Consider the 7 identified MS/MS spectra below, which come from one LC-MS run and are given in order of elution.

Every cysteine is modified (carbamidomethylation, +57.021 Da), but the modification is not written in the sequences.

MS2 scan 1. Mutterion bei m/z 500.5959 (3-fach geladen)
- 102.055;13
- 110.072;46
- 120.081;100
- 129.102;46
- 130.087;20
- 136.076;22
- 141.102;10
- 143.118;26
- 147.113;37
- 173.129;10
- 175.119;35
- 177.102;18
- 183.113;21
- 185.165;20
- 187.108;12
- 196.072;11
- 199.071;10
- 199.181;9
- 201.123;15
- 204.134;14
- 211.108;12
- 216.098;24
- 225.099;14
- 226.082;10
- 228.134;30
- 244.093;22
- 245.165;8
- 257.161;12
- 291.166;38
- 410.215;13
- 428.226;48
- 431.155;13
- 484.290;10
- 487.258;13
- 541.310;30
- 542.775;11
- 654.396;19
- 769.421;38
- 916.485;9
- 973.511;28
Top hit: (ac)-KINEGFDLLHSGK
Estimated confidence: high, 90%
Modified residues: acetylation on the N-terminus
Calculated monoisotopic mass: 1498.7780 Da
Ions assigned:
147.113: y1
204.134: y2
291.166: y3
428.226: y4
541.310: y5
654.396: y6
769.421: y7
916.485: y8
973.511: y9
487.258: y9²⁺
129.102: y1-H2O
130.087: y1-NH3
187.108: y2-NH3
410.215: y4-H2O
542.775: y10-H2O²⁺
143.118: a1
216.098: NE-CO internal
225.099: HS internal
226.082: NE-H2O internal
228.134: IN internal
244.093: NE internal
102.055: imm E
110.072: imm H
120.081: imm F

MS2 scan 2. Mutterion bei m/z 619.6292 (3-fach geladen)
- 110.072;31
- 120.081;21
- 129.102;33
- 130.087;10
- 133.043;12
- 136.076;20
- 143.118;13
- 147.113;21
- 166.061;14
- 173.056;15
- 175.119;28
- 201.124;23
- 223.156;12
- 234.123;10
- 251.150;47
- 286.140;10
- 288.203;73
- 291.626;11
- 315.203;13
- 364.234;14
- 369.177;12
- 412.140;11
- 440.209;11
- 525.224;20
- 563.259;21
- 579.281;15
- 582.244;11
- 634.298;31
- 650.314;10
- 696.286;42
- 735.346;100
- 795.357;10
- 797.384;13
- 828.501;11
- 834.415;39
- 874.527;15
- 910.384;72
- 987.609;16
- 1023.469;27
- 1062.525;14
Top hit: HGGCIGGGVDLVTACDIR
Estimated confidence: very high, 99%
Modified residues: only the fixed ones
Calculated monoisotopic mass: 1855.8669 Da
Ions assigned:
175.119: y1
288.203: y2
563.259: y4
634.298: y5
735.346: y6
834.415: y7
1062.525: y9
412.140: b4
525.224: b5
582.244: b6
291.626: b6²⁺
696.286: b8
795.357: b9
910.384: b10
1023.469: b11
201.124: VT internal
110.072: imm H
133.043: imm C(cam)

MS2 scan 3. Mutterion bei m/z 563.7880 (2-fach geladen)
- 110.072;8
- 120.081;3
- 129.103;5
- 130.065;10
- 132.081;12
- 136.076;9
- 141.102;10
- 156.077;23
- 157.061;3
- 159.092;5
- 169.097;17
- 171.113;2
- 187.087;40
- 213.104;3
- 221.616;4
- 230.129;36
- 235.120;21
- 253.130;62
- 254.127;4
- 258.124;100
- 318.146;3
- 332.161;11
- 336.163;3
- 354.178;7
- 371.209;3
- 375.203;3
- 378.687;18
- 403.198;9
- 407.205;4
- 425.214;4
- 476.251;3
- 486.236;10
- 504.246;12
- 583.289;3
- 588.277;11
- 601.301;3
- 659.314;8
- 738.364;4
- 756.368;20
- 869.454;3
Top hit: AWLPAYATPH
Estimated confidence: very high, 99%
Modified residues: none
Calculated monoisotopic mass: 1125.5607 Da
Ions assigned:
156.077: y1
253.130: y2
354.178: y3
425.214: y4
588.277: y5
659.314: y6
756.368: y7
378.687: y7²⁺
869.454: y8
258.124: b2
371.209: b3
235.120: y2-H2O
336.163: y3-H2O
407.205: y4-H2O
738.364: y7-H2O
230.129: a2
141.102: PA-CO internal
169.097: PA internal
332.161: PAY internal
403.198: PAYA internal
504.246: PAYAT internal
601.301: PAYATP internal
110.072: imm H
136.076: imm Y
159.092: imm W

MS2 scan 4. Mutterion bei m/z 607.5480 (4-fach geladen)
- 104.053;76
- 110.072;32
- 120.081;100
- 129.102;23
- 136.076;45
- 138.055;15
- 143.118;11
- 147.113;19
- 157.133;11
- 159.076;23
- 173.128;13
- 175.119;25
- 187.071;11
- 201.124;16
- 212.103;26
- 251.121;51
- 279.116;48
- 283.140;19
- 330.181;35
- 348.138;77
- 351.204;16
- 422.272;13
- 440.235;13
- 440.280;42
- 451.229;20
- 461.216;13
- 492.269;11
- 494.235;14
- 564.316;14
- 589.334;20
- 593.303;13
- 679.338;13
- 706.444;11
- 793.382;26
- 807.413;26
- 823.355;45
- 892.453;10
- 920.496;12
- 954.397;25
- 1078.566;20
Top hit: N(deam)AVAHVDDMPNALSALSDLHAHK
Estimated confidence: high, 90%
Modified residues: deamidation on N1
Calculated monoisotopic mass: 2426.1649 Da
Ions assigned:
147.113: y1
492.269: y4
807.413: y7
920.496: y8
1078.566: y10
187.071: b2
494.235: b5
593.303: b6
823.355: b8
954.397: b9
129.102: y1-H2O
159.076: a2
283.140: PNA internal
104.053: imm M
110.072: imm H

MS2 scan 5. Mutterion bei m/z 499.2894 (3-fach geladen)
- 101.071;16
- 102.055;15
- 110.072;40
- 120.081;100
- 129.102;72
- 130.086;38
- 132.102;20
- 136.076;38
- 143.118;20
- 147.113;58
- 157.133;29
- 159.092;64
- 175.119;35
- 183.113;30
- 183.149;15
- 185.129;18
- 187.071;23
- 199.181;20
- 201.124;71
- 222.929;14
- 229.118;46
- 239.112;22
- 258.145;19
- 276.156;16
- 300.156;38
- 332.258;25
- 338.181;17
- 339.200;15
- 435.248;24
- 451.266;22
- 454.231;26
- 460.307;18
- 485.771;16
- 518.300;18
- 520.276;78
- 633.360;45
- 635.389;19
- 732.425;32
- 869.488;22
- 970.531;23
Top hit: LDALITHVLPFEK
Estimated confidence: very high, 99%
Modified residues: none
Calculated monoisotopic mass: 1494.8446 Da
Ions assigned:
147.113: y1
276.156: y2
520.276: y4
633.360: y5
732.425: y6
869.488: y7
435.248: y7²⁺
970.531: y8
485.771: y8²⁺
229.118: b2
300.156: b3
129.102: y1-H2O
130.086: y1-NH3
258.145: y2-H2O
201.124: a2
157.133: AL-CO internal
185.129: AL internal
187.071: DA internal
239.112: TH internal
338.181: THV internal
451.266: ITHV internal
102.055: imm E
110.072: imm H
120.081: imm F

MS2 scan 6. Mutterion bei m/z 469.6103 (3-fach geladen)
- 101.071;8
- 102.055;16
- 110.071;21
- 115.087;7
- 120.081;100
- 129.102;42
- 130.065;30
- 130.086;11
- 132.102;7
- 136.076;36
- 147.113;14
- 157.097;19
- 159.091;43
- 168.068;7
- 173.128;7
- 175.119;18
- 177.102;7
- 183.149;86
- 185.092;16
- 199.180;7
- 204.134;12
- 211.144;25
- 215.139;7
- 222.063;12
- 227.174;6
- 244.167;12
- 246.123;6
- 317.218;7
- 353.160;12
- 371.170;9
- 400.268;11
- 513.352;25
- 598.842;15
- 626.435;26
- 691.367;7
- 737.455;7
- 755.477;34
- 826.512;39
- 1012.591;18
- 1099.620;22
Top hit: PLPSWAELLRPK
Estimated confidence: very high, 99%
Modified residues: none
Calculated monoisotopic mass: 1405.8082 Da
Ions assigned:
147.113: y1
244.167: y2
400.268: y3
513.352: y4
626.435: y5
755.477: y6
826.512: y7
1012.591: y8
1099.620: y9
598.842: y10²⁺
211.144: b2
129.102: y1-H2O
130.086: y1-NH3
183.149: a2
157.097: PS-CO internal
185.092: PS internal
199.180: LL-CO internal
227.174: LL internal
353.160: PSW-H2O internal
371.170: PSW internal
102.055: imm E
159.091: imm W

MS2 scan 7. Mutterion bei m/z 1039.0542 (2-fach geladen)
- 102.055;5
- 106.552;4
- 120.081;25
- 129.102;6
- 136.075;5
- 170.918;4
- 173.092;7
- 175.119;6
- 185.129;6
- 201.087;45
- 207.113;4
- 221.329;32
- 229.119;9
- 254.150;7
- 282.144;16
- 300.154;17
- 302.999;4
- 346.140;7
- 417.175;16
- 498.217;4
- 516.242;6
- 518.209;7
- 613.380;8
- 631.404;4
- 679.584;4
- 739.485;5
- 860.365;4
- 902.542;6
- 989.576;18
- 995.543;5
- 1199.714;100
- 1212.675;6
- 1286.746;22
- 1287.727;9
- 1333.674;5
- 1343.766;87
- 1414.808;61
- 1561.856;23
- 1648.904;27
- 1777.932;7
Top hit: EAVESFAGSPLSYRPVAIAL
Estimated confidence: very high, 99%
Modified residues: none
Calculated monoisotopic mass: 2076.0892 Da
Ions assigned:
739.485: y7
902.542: y8
989.576: y9
1199.714: y11
1286.746: y12
1343.766: y13
1414.808: y14
1561.856: y15
1648.904: y16
1777.932: y17
201.087: b2
300.154: b3
185.129: y2-H2O
282.144: b3-H2O
498.217: b5-H2O
102.055: a1
173.092: a2
229.119: VE internal
120.081: imm F
136.075: imm Y

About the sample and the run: The origin of the sample is Homo sapiens. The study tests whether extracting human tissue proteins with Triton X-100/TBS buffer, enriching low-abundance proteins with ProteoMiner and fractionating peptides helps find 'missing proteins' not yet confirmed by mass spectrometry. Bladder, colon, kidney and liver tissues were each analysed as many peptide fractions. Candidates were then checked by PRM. Experimental condition: material: liver tissue; method: LC-MS/MS, Q Exactive HF. Which fragmentation method? HCD.